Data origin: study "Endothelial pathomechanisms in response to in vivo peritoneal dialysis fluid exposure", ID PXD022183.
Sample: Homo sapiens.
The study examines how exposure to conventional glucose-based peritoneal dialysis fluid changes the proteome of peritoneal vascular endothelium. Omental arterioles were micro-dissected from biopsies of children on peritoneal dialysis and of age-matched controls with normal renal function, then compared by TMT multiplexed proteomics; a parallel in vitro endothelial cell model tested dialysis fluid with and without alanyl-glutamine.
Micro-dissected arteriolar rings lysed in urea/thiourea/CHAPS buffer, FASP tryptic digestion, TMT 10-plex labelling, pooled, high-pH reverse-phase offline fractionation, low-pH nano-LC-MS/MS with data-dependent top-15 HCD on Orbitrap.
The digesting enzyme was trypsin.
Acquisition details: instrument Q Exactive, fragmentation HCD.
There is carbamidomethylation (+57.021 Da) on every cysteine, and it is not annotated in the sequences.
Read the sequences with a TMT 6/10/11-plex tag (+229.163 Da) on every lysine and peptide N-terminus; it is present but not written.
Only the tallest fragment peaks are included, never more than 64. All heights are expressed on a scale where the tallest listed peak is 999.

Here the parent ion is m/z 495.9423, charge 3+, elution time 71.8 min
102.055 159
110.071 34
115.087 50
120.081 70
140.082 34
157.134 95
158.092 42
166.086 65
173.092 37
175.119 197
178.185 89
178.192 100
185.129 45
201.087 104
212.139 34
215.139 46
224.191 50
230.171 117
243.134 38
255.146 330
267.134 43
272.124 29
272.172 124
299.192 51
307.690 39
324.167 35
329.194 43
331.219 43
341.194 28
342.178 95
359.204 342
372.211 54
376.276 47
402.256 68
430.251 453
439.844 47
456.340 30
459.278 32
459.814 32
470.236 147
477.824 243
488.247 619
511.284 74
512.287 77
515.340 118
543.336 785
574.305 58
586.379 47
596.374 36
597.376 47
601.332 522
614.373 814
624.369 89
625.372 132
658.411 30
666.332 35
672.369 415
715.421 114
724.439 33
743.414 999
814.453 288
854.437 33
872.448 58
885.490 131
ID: EALAEAALESPR
Estimated confidence: 0.99
PTMs: only the fixed ones; Chemical formula: C61[13C]4H109N16[15N]O22; Precursor mass error: +0.9 ppm; Matched intensity: 80%; Backbone bonds with an ion: 10 of 11; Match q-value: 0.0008; Measured neutral mass: 1484.805 Da
Peak assignments:
m/z 175.119: y1
m/z 272.172: y2
m/z 359.204: y3
m/z 488.247: y4
m/z 601.332: y5
m/z 672.369: y6
m/z 872.448: y8
m/z 430.251: b2
m/z 543.336: b3
m/z 614.373: b4
m/z 743.414: b5
m/z 814.453: b6
m/z 885.490: b7
m/z 158.092: y1-NH3
m/z 255.146: y2-NH3
m/z 341.194: y3-H2O
m/z 342.178: y3-NH3
m/z 470.236: y4-H2O
m/z 854.437: y8-H2O
m/z 331.219: a1
m/z 402.256: a2
m/z 515.340: a3
m/z 586.379: a4
m/z 715.421: a5
m/z 157.134: int. AL-CO
m/z 173.092: int. AE-CO
m/z 185.129: int. AL
m/z 201.087: int. AE
m/z 215.139: int. LE-CO
m/z 243.134: int. LE
m/z 272.124: int. AEA
m/z 102.055: immonium E
m/z 230.171: tag ion